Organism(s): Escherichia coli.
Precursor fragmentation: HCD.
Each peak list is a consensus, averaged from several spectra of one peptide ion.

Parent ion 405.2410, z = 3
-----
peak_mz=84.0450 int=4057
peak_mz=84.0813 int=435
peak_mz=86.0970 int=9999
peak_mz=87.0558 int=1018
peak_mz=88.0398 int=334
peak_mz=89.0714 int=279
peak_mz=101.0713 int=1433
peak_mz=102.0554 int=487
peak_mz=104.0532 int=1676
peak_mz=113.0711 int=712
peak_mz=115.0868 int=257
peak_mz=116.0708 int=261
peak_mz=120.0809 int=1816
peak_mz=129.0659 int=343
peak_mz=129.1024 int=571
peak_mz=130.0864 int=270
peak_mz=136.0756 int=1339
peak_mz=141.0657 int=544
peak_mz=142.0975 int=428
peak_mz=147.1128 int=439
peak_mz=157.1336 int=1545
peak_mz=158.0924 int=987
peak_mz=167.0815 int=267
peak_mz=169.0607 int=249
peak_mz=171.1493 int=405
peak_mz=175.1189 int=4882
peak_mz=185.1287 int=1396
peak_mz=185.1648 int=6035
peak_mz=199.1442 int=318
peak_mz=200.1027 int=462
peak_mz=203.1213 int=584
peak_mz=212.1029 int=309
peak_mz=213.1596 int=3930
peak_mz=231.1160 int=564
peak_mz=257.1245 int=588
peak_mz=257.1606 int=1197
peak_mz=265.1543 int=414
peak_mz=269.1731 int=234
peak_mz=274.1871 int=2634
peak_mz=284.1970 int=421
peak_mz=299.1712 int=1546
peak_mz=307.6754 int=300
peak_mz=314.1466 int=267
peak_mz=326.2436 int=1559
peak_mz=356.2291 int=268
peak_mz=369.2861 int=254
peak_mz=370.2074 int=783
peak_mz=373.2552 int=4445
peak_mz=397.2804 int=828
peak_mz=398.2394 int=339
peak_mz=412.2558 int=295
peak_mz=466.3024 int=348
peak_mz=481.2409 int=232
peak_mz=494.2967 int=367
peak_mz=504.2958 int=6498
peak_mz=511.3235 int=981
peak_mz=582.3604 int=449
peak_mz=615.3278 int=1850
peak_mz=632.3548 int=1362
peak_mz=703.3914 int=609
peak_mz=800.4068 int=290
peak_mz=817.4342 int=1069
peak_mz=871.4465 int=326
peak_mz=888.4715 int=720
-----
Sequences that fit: {"LVLANAQMVVR": "confident"}
Modified residues: none; Chemical formula: C53H96N16O14S; Share of listed intensity explained: 86%; Cleavages seen: 9 of 10; Organism: Escherichia coli; Residues whose order the peaks leave open: L1-V2
What each peak is: 175.1189 is y1, 274.1871 is y2, 373.2552 is y3, 504.2958 is y4, 632.3548 is y5, 703.3914 is y6, 817.4342 is y7, 888.4715 is y8, 213.1596 is b2, 326.2436 is b3, 397.2804 is b4, 511.3235 is b5, 582.3604 is b6, 158.0924 is y1-NH3, 257.1606 is y2-NH3, 356.2291 is y3-NH3, 615.3278 is y5-NH3, 800.4068 is y7-NH3, 871.4465 is y8-NH3, 494.2967 is b5-NH3, 185.1648 is a2, 369.2861 is a4, 157.1336 is internal-LA-CO, 171.1493 is internal-VV-CO, 185.1287 is internal-LA, 199.1442 is internal-VV, 200.1027 is internal-AQ, 203.1213 is internal-MV-CO, 231.1160 is internal-MV, 257.1245 is internal-ANA, 284.1970 is internal-VLA, 299.1712 is internal-LAN, 314.1466 is internal-NAQ, 370.2074 is internal-LANA, 398.2394 is internal-VLAN, 84.0450 is imm. Q-NH3, 86.0970 is imm. L/I, 87.0558 is imm. N, 101.0713 is imm. Q, 104.0532 is imm. M